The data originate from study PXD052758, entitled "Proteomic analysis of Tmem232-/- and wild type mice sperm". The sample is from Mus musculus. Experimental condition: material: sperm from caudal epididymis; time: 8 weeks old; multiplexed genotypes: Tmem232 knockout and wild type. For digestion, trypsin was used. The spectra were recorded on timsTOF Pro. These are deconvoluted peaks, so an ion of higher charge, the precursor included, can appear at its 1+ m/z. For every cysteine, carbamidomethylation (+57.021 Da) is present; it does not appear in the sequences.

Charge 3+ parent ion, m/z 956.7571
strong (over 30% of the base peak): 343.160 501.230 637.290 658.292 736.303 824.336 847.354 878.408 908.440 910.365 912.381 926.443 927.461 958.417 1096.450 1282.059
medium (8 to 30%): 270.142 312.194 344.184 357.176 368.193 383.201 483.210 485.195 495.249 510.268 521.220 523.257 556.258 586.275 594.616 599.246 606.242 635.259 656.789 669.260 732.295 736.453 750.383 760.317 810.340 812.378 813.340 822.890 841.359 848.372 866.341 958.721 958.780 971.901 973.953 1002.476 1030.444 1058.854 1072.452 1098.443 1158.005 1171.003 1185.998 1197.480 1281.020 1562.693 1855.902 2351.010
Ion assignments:
y4: 521.22
y5 +N: 635.26
y6 +T: 736.30
y8 +SS: 910.37
y9 +W: 1096.45
y10 +T: 1197.48
y10++: 599.25
y14++: 841.36
y16++ +TC: 971.90
b5: 501.23
b9: 926.44
y15-H2O++: 912.38
y20-NH3: 2351.01
b4-H2O: 368.19
b9-H2O: 908.44
internal LND: 343.16
internal ENL: 357.18
Leading candidate: ASLNDPQTVTCQENLTWSSTNGCER
Conf.: high, 90%
PTMs: only the fixed ones
Formula: C115H182N36O46S2
Monoisotopic mass: 2867.2450 Da
Error: +1.5 ppm
Cleavages seen: 9 of 24
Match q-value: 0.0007
From protein: Zona pellucida sperm-binding protein 3 receptor (Zp3r, Q60736)
Species: Mus musculus
Observed mass: 2867.249 Da
Order taken from the database: A1-D5, P6-V9, T10-C11, Q12-L15, G22-R25